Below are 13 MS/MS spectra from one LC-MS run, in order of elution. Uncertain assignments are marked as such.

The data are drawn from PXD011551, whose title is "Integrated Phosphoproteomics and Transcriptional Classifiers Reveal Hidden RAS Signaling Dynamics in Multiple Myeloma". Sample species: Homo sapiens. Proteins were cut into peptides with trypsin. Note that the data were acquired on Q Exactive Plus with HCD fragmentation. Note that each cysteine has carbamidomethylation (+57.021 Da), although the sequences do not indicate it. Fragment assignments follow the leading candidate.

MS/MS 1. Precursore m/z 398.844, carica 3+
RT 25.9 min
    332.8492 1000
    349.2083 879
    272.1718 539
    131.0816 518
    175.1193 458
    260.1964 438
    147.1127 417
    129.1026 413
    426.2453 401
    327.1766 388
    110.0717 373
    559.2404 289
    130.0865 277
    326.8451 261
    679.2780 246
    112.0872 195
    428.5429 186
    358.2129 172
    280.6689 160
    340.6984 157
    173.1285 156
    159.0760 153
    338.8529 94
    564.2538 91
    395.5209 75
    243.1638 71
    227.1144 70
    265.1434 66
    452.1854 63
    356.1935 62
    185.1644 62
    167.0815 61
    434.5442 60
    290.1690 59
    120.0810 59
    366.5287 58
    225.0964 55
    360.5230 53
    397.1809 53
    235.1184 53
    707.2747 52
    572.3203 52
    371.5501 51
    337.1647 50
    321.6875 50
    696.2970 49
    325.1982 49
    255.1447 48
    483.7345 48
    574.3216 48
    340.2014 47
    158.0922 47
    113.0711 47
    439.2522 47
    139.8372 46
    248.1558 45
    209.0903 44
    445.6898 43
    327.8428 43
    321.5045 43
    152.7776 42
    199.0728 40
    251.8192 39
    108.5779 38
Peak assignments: 110.0717: imm(H); 129.1026: y1-H2O; 130.0865: y1-NH3; 131.0816: a2; 147.1127: y1; 159.0760: b2; 260.1964: y2; 356.1935: y6++; 452.1854: int. HQAD; 574.3216: y5
Peptide call: SASAS[Phospho]HQADIK (prob. 60%) or SAS[Phospho]ASHQADIK (prob. 35%)
Too few site-determining ions to place the modification firmly.
Source protein: Delta(14)-sterol reductase LBR (LBR, Q14739); Location: 97-107; Organism: Homo sapiens

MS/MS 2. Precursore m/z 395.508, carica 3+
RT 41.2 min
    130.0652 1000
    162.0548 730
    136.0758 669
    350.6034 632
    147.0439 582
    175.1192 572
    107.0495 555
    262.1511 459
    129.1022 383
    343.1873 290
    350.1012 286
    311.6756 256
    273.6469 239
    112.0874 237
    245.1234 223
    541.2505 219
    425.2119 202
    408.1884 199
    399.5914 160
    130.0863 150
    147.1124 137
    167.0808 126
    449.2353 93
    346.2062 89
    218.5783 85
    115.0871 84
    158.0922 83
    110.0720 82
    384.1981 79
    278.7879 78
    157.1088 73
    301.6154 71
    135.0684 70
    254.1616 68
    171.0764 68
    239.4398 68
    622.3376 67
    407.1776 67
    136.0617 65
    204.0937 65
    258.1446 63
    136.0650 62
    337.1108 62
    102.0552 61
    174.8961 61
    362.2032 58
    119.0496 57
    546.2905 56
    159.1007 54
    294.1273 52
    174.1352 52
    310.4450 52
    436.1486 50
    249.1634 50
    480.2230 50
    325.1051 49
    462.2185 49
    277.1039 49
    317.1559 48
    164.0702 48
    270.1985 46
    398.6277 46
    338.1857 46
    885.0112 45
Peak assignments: 102.0552: imm(E); 112.0874: imm(R-NH3); 129.1022: y1-H2O; 130.0863: y1-NH3; 147.1124: y1; 258.1446: y2-NH3; 273.6469: y5++; 343.1873: b2; 362.2032: y3; 449.2353: y4; 541.2505: b4-H3PO4; 546.2905: y5
Peptide call: RWS[Phospho]EPSSQK (prob. 90%)
Formula: C47H74N15O19P; Theoretical neutral mass: 1183.5023 Da; Share of listed intensity explained: 18%; Source protein: Phosphatidate phosphatase LPIN3 (LPIN3, Q9BQK8); Location: 409-417; Organism: Homo sapiens

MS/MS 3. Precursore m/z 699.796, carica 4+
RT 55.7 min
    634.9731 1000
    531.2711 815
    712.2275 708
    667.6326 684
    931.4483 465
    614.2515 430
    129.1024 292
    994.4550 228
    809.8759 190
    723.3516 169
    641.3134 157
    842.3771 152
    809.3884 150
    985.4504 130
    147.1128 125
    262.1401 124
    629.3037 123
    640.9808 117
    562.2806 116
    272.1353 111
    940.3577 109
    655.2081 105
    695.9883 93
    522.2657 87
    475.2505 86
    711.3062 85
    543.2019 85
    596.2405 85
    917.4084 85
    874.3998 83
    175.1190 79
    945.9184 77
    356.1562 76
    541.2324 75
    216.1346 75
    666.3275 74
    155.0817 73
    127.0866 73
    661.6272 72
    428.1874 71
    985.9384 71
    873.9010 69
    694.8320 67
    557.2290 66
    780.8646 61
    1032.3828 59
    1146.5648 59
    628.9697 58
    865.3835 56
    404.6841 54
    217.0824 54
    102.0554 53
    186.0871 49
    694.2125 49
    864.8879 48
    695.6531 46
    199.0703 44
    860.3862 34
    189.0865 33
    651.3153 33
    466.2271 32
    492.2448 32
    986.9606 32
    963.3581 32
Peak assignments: 102.0554: imm(E); 127.0866: int. GP-CO; 129.1024: y1-H2O; 147.1128: y1; 155.0817: int. GP; 186.0871: int. GQ; 189.0865: int. SE-CO; 199.0703: int. SE-H2O; 216.1346: int. SK; 217.0824: int. SE; 262.1401: y2; 272.1353: b2; 356.1562: b7-H3PO4++; 404.6841: b8-H3PO4++; 428.1874: b4-H3PO4; 466.2271: y10++; 475.2505: y5; 541.2324: b11-H3PO4++; 543.2019: int. PGSEGD; 557.2290: b5-H3PO4; 562.2806: y6; 614.2515: b6-H3PO4; 629.3037: y13-NH3++; 655.2081: b5; 666.3275: y14++; 694.2125: b6-H2O; 694.8320: y15++; 695.6531: y23+++; 695.9883: y23+++ 13C; 711.3062: b7-H3PO4; 712.2275: b6; 723.3516: y16++; 780.8646: y17++; 809.3884: y18++; 864.8879: y19-H2O++; 865.3835: b9-H3PO4; 873.9010: y19++; 874.3998: y19++ 13C; 917.4084: y20++; 931.4483: y10; 945.9184: y21++; 963.3581: b9; 985.4504: y22-H2O++; 985.9384: y22-NH3++; 994.4550: y22++; 1032.3828: b10-H2O; 1146.5648: y12
Peptide call: RDS[Phospho]SEGPPGSEGDGGGQSKPSNASGGVDK (prob. 60%) or RDSS[Phospho]EGPPGSEGDGGGQSKPSNASGGVDK (prob. 35%)
Too few site-determining ions to place the modification firmly.
Source protein: SNF-related serine/threonine-protein kinase (SNRK, Q9NRH2); Location: 567-595; Organism: Homo sapiens

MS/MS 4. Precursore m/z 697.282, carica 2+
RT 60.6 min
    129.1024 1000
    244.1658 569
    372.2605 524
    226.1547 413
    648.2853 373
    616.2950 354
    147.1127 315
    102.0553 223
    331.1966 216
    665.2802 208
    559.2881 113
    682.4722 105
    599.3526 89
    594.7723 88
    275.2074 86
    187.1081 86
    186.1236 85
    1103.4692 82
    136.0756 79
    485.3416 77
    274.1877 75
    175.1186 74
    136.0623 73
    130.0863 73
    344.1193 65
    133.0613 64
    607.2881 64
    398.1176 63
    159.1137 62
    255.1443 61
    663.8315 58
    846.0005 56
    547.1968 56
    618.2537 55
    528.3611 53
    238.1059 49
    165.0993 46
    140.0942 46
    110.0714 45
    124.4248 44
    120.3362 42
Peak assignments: 129.1024: y1-H2O; 130.0863: y1-NH3; 136.0756: imm(Y); 147.1127: y1; 186.1236: b2; 226.1547: y2-H2O; 244.1658: y2; 255.1443: b3-H3PO4; 331.1966: y3; 559.2881: y5; 648.2853: prec-H3PO4++; 665.2802: prec-CH4SO++
Peptide call: KGS[Phospho]GDYM[Oxidation]PMSPK (prob. 80%) or KGSGDY[Phospho]M[Oxidation]PMSPK (prob. 15%)
Too few site-determining ions to place the modification firmly.
Source protein: Insulin receptor substrate 1 (IRS1, P35568); Location: 627-638; Organism: Homo sapiens

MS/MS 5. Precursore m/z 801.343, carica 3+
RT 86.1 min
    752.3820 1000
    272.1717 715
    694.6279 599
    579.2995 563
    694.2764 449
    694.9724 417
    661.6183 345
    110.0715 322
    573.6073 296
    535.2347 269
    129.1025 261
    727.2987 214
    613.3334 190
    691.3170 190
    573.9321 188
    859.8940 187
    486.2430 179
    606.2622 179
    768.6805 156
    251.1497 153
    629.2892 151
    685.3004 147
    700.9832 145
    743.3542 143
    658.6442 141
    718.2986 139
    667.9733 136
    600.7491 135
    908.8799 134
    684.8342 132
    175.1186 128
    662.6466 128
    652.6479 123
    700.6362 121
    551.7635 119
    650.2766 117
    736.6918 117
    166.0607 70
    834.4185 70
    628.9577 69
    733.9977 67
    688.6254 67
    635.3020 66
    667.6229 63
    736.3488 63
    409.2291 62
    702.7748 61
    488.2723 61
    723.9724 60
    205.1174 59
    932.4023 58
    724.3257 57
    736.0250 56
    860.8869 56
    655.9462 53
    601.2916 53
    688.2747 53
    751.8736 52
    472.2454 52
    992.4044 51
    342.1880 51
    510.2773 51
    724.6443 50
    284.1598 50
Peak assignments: 110.0715: imm(H); 205.1174: y2; 284.1598: int. PSV; 342.1880: b3; 486.2430: b10-H3PO4++; 488.2723: y5; 510.2773: b5; 535.2347: b10++; 551.7635: b11-H3PO4++; 579.2995: b6-H3PO4; 600.7491: b11++; 601.2916: b12-H3PO4++; 650.2766: b12++; 685.3004: b13-NH3++; 768.6805: prec-H3PO4+++; 834.4185: b9-H3PO4; 908.8799: b17-H3PO4++; 932.4023: b9
Peptide call: RGQPAS[Phospho]PSAHMVSHSHS[Phospho]PSVVS (prob. 45%) or RGQPAS[Phospho]PSAHMVS[Phospho]HSHSPSVVS (prob. 25%) or RGQPAS[Phospho]PSAHMVSHS[Phospho]HSPSVVS (prob. 15%)
Too few site-determining ions to place the modification firmly.
Source protein: Transcription cofactor vestigial-like protein 4 (VGLL4, Q14135); Location: 269-290; Organism: Homo sapiens

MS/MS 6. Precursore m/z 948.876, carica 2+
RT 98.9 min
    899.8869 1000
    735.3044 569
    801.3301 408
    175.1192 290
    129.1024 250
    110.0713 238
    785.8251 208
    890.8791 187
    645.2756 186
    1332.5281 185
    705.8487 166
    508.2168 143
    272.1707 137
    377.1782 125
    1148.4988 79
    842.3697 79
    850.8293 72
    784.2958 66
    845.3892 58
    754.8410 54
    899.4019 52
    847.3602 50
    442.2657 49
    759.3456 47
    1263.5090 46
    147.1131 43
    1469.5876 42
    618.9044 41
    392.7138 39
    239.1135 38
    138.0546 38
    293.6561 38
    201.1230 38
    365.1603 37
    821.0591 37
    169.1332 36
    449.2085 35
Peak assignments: 110.0713: imm(H); 175.1192: y1; 201.1230: a2; 239.1135: int. TH; 377.1782: y3; 449.2085: b4-H2O; 508.2168: y4; 645.2756: y5; 735.3044: y13-H3PO4++; 784.2958: y13++; 785.8251: y14-H3PO4++; 842.3697: y15-H3PO4++; 845.3892: y7; 899.8869: prec-H3PO4++; 1148.4988: y10; 1263.5090: y11; 1332.5281: y12-H3PO4; 1469.5876: y13-H3PO4
Peptide call: DLTHS[Phospho]DSESSLHMSDR (prob. 99%)
Formula: C71H114N23O34PS; Theoretical neutral mass: 1895.7357 Da; Share of listed intensity explained: 66%; Source protein: Stromal interaction molecule 1 (STIM1, Q13586); Location: 515-530; Organism: Homo sapiens

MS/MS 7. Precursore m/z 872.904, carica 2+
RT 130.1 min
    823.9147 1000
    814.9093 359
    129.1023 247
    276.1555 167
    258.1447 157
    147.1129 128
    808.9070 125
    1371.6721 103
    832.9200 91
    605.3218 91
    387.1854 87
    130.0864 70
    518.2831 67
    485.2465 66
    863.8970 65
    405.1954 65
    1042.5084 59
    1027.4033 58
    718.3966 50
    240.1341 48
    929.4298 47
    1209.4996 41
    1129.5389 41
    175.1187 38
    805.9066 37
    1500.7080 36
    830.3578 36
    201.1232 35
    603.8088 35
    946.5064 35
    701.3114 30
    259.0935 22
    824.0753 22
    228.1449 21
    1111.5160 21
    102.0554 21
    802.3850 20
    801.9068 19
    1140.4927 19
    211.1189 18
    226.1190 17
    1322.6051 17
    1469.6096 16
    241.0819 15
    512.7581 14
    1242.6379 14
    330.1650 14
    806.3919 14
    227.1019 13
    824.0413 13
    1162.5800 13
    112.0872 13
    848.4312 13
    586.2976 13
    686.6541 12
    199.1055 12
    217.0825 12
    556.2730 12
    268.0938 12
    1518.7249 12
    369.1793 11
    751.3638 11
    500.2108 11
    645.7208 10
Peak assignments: 102.0554: imm(E); 112.0872: imm(R-NH3); 129.1023: y1-H2O; 130.0864: y1-NH3; 147.1129: y1; 201.1232: int. LS; 211.1189: b2-NH3; 217.0825: int. TD; 228.1449: b2; 241.0819: int. EE-H2O; 258.1447: y2-H2O; 259.0935: int. EE; 276.1555: y2; 330.1650: int. SLE; 387.1854: y3-H2O; 405.1954: y3; 485.2465: b5-H3PO4; 518.2831: y4; 586.2976: b6-H3PO4; 605.3218: y5; 701.3114: b7-H3PO4; 718.3966: y6; 823.9147: prec-H3PO4++; 830.3578: b8-H3PO4; 863.8970: prec-H2O++; 929.4298: b9-H3PO4; 946.5064: y8; 1027.4033: b9; 1042.5084: b10-H3PO4; 1129.5389: b11-H3PO4; 1140.4927: b10; 1162.5800: y10; 1209.4996: b11-H2O; 1242.6379: b12-H3PO4; 1322.6051: b12-H2O; 1371.6721: b13-H3PO4; 1500.7080: b14-H3PO4
Peptide call: ARTSS[Phospho]TDEVLSLEEK (prob. 50%) or ARTS[Phospho]STDEVLSLEEK (prob. 25%) or ART[Phospho]SSTDEVLSLEEK (prob. 20%)
Too few site-determining ions to place the modification firmly.
Source protein: Isoform E47 of Transcription factor E2-alpha (TCF3, P15923-2); Location: 526-540; Organism: Homo sapiens

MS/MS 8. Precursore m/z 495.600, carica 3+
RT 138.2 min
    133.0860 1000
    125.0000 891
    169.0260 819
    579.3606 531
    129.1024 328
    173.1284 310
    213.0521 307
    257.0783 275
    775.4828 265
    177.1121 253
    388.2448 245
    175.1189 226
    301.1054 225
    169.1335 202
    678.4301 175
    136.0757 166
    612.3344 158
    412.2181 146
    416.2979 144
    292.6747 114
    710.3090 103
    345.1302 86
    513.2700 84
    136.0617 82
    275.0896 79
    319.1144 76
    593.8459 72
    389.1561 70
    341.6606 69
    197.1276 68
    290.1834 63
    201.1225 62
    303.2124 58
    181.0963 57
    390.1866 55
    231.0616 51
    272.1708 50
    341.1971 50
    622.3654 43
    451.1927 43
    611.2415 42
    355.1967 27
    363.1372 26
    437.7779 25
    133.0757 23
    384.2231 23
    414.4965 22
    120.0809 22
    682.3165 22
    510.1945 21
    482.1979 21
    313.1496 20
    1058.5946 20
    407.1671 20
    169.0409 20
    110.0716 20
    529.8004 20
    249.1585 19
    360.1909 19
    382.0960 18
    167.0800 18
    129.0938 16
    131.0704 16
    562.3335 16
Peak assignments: 136.0757: imm(Y); 173.1284: a2; 175.1189: y1; 201.1225: b2; 290.1834: y4++; 303.2124: y2; 355.1967: b7-H3PO4++; 360.1909: int. PVY; 388.2448: y6++; 416.2979: y3; 437.7779: y7++; 510.1945: int. KS[Phospho]DV; 513.2700: b5-H3PO4; 529.8004: y9-H3PO4++; 562.3335: y4-NH3; 579.3606: y4; 593.8459: y10-H3PO4++; 611.2415: b5; 612.3344: b6-H3PO4; 678.4301: y5; 682.3165: a6; 710.3090: b6; 775.4828: y6; 1058.5946: y9-H3PO4
Peptide call: SIKS[Phospho]DVPVYLKR (prob. 99%)
Formula: C64H110N17O21P; Theoretical neutral mass: 1483.7800 Da; Share of listed intensity explained: 33%; Source protein: Centrosomal protein of 170 kDa (CEP170, Q5SW79); Location: 356-367; Organism: Homo sapiens

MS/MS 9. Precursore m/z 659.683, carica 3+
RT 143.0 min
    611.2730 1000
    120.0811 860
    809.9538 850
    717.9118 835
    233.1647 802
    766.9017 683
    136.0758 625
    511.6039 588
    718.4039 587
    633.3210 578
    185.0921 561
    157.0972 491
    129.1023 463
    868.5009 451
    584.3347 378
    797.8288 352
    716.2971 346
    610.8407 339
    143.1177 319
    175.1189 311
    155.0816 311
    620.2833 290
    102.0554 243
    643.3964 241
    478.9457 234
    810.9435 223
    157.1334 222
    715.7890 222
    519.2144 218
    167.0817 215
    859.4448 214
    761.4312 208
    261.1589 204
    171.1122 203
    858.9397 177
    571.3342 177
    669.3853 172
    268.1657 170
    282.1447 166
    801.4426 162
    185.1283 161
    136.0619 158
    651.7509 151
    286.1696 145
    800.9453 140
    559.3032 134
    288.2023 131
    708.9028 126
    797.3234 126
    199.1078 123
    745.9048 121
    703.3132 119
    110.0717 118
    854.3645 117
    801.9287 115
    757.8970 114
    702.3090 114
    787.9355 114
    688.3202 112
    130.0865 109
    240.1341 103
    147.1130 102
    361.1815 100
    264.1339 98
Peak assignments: 120.0811: imm(F); 129.1023: y1-H2O; 130.0865: y1-NH3; 147.1130: y1; 233.1647: a2; 261.1589: b2; 264.1339: int. PSP-H2O; 268.1657: int. PGL; 282.1447: int. PSP; 584.3347: y11-H3PO4++; 633.3210: y11++; 643.3964: y6; 669.3853: y13-H3PO4++; 717.9118: y14-H3PO4++; 757.8970: y14-H2O++; 761.4312: y15-H3PO4++; 766.9017: y14++; 809.9538: y16-H3PO4++; 858.9397: y16++; 859.4448: y16++ 13C
Peptide call: LFPSPGLPT[Phospho]RTSPVRGSK (prob. 40%) or LFPSPGLPTRT[Phospho]SPVRGSK (prob. 40%) or LFPSPGLPTRTS[Phospho]PVRGSK (prob. 5%)
Too few site-determining ions to place the modification firmly.
Source protein: Patatin-like phospholipase domain-containing protein 6 (PNPLA6, Q8IY17); Location: 351-368; Organism: Homo sapiens

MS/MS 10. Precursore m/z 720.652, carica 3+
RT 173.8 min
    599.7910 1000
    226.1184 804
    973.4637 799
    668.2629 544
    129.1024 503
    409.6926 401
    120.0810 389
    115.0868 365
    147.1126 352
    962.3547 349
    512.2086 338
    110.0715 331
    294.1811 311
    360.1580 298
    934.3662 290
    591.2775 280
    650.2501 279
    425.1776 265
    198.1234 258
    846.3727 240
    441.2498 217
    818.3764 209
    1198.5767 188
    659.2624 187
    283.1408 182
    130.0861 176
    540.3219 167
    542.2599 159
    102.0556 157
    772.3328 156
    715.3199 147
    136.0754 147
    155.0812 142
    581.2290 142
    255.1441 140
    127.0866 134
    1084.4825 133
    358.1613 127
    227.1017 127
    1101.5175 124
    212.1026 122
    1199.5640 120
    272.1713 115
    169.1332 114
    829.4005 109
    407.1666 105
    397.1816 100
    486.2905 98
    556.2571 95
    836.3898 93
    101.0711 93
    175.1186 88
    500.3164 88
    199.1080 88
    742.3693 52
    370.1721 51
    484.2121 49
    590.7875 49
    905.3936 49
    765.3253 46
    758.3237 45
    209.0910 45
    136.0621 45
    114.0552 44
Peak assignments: 101.0711: imm(Q); 110.0715: imm(H); 114.0552: b1; 120.0810: imm(F); 129.1024: y1-H2O; 130.0861: y1-NH3; 147.1126: y1; 198.1234: int. PQ-CO; 226.1184: int. PQ; 283.1408: int. PQG; 294.1811: y2; 370.1721: int. PQGS; 397.1816: a4; 407.1666: b4-H2O; 425.1776: b4; 441.2498: y3; 484.2121: a5; 512.2086: b5; 540.3219: y4; 542.2599: y10-H2O++; 581.2290: b6-H2O; 590.7875: y11-H2O++; 591.2775: y11-NH3++; 599.7910: y11++; 668.2629: b7-H3PO4; 742.3693: y6; 765.3253: b8-H3PO4; 772.3328: y14-H2O++; 829.4005: y7; 934.3662: a9; 962.3547: b9; 973.4637: y9; 1084.4825: y10-NH3; 1101.5175: y10; 1198.5767: y11
Peptide call: [Acetyl]-ASSHSSS[Phospho]PVPQGSSSDVFFK (prob. 65%) or [Acetyl]-ASSHSS[Phospho]SPVPQGSSSDVFFK (prob. 35%)
Too few site-determining ions to place the modification firmly.
Source protein: Vacuolar protein sorting-associated protein 54 (VPS54, Q9P1Q0); Location: 2-21; Organism: Homo sapiens

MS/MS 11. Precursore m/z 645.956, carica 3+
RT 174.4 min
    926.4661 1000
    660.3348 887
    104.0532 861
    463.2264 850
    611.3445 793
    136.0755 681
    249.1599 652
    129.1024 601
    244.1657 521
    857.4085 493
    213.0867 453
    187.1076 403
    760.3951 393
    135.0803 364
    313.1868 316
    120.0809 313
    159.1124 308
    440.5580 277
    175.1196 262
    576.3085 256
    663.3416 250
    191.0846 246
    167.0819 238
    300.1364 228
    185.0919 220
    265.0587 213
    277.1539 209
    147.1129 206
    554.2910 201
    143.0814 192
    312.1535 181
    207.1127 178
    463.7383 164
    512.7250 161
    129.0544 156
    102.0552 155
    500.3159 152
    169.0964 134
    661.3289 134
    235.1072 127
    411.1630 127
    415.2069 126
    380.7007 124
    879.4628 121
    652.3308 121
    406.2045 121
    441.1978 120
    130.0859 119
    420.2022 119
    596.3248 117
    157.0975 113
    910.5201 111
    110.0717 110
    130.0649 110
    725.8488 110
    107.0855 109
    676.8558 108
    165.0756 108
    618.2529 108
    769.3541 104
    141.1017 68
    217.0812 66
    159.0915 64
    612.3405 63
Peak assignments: 120.0809: imm(F); 136.0755: imm(Y); 175.1196: y1; 249.1599: a2; 277.1539: b2; 380.7007: y8++; 406.2045: y4; 415.2069: y9-H3PO4++; 463.2264: y5; 463.7383: y10-H3PO4++; 512.7250: y10++; 576.3085: y6; 663.3416: y7; 760.3951: y8; 926.4661: y10-H3PO4
Peptide call: IYSFTDNAPS[Phospho]PSIGGSSR (prob. 99%)
Formula: C80H123N22O32P; Theoretical neutral mass: 1934.8411 Da; Share of listed intensity explained: 33%; Source protein: Zinc finger protein 609 (ZNF609, O15014); Location: 795-812; Organism: Homo sapiens

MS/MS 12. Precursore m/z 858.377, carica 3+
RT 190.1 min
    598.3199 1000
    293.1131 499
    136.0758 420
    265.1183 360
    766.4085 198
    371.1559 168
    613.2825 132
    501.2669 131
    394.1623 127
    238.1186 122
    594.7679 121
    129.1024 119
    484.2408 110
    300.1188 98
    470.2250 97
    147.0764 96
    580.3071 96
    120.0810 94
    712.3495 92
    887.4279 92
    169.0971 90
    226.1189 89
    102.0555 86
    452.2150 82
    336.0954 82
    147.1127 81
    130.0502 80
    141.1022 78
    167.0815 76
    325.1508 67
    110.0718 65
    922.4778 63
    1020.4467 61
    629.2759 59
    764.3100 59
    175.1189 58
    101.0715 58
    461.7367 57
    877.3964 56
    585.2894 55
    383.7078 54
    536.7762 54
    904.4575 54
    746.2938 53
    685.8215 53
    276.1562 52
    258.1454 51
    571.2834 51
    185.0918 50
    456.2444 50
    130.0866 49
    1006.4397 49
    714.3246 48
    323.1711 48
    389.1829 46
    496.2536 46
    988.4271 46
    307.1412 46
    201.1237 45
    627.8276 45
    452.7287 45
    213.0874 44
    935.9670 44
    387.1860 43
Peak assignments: 101.0715: imm(Q); 102.0555: imm(E); 129.1024: y1-H2O; 130.0866: y1-NH3; 136.0758: imm(Y); 141.1022: int. PA-CO; 147.1127: y1; 167.0815: int. PS-H2O; 169.0971: int. PA; 185.0918: int. PS; 226.1189: int. PQ; 258.1454: y2-H2O; 265.1183: a2; 276.1562: y2; 293.1131: b2; 300.1188: int. PSD; 323.1711: int. PPQ; 336.0954: int. S[Phospho]PA; 371.1559: int. PSDA; 383.7078: y7++; 387.1860: y3-NH3; 394.1623: b3; 452.2150: int. PPQE; 461.7367: y9-H3PO4++; 484.2408: y4-NH3; 501.2669: y4; 580.3071: y5-H2O; 594.7679: y11++; 598.3199: y5; 613.2825: int. PSDAIE; 629.2759: y12-H3PO4++; 685.8215: y13-H3PO4++; 746.2938: b7-H2O; 764.3100: b7; 766.4085: y7; 877.3964: b8; 988.4271: b9-H2O; 1006.4397: b9; 1020.4467: y9
Peptide call: YETPSDAIEVIS[Phospho]PASS[Phospho]PAPPQEK (prob. 75%) or YETPSDAIEVIS[Phospho]PAS[Phospho]SPAPPQEK (prob. 25%)
Too few site-determining ions to place the modification firmly.
Source protein: Nuclear receptor corepressor 1 (NCOR1, O75376); Location: 1966-1988; Organism: Homo sapiens

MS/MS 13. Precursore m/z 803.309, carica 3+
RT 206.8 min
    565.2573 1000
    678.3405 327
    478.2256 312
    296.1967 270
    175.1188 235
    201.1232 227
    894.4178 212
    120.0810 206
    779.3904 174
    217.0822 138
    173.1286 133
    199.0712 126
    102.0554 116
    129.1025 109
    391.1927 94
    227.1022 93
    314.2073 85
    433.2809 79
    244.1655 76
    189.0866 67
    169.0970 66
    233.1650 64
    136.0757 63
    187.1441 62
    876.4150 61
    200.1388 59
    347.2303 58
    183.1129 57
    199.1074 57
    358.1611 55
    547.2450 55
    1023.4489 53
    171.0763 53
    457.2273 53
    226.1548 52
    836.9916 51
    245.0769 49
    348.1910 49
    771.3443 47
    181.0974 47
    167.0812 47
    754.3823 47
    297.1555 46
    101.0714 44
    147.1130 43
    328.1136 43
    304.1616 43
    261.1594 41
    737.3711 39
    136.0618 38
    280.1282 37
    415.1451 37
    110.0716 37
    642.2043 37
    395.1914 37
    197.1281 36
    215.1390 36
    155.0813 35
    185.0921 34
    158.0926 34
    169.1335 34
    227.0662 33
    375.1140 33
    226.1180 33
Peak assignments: 102.0554: imm(E); 120.0810: imm(F); 158.0926: y1-NH3; 173.1286: a2; 175.1188: y1; 183.1129: b2-H2O; 187.1441: int. TL-CO; 189.0866: int. ES-CO; 197.1281: int. TL-H2O; 199.0712: int. ES-H2O; 201.1232: b2; 215.1390: int. TL; 217.0822: int. ES; 227.0662: int. ED-H2O; 233.1650: int. LF-CO; 245.0769: int. ED; 261.1594: int. LF; 296.1967: b3-H2O; 304.1616: y2; 314.2073: b3; 348.1910: int. SLF; 375.1140: int. SDGD; 391.1927: y3; 478.2256: y4; 547.2450: y5-H2O; 565.2573: y5; 678.3405: y6; 779.3904: y7; 894.4178: y8; 1023.4489: y9
Peptide call: LSLFSDGDS[Phospho]S[Phospho]ESEDTLSSSER (prob. 25%) or LSLFSDGDSS[Phospho]ES[Phospho]EDTLSSSER (prob. 20%) or LSLFSDGDS[Phospho]SES[Phospho]EDTLSSSER (prob. 20%) or LSLFS[Phospho]DGDSS[Phospho]ESEDTLSSSER (prob. 15%)
Too few site-determining ions to place the modification firmly.